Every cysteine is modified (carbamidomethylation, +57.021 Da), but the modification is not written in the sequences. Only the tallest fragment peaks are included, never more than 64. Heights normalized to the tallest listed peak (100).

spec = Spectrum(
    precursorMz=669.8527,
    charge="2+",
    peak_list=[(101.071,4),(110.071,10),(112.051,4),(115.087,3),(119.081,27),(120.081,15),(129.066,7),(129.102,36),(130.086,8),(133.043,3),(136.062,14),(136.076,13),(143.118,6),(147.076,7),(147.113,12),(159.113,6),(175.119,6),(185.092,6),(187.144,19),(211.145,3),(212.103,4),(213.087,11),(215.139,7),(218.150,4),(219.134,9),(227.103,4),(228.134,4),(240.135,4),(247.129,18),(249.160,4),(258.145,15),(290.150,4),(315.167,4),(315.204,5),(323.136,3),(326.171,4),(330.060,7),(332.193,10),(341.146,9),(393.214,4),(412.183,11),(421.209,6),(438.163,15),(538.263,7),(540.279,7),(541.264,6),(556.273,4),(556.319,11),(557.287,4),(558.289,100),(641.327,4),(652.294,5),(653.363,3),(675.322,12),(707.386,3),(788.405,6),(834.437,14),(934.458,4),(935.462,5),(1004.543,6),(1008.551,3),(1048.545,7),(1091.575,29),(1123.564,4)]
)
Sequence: none found
Neutral mass: 1337.691 Da

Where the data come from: The sample material stems from Borreliella burgdorferi. Experimental condition: run type: fraction series; strain: B31-5A4; extract: total proteome, high pH reversed-phase fractionation; fraction: fraction 2.